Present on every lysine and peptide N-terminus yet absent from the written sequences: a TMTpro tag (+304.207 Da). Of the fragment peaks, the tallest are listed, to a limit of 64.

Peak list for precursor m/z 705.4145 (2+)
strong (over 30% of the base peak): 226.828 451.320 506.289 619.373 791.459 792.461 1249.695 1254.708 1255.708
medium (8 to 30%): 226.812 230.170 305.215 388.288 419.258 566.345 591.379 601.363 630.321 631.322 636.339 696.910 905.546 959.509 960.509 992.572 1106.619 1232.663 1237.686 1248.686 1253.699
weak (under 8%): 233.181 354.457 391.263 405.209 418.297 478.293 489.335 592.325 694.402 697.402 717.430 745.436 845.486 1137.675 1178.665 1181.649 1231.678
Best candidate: NSLPQDK [firm, 98%]
Formula: C49[13C]14H106N12[15N]4O19
Explained intensity: 37%
Cleavages seen: 6 of 6
Protein match: EcxA zinc-binding domain-containing protein (Bd3137, Q6MIL8)
Taxon: Bdellovibrio bacteriovorus
Measured neutral mass: 1408.814 Da
Residues the ladder does not order: none
Peak assignments:
* 305.215 = cleaved tag
* 391.263 = a1
* 419.258 = b1
* 451.320 = y1
* 478.293 = a2
* 506.289 = b2
* 566.345 = y2
* 591.379 = a3
* 601.363 = b3-H2O
* 619.373 = b3
* 694.402 = y3
* 791.459 = y4
* 959.509 = b6

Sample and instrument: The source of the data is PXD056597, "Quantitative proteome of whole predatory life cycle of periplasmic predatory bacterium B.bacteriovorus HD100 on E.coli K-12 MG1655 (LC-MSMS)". The biological material was derived from Bdellovibrio bacteriovorus HD100. The protein sample was treated with trypsin for digestion. Data acquired on Orbitrap Fusion Lumos.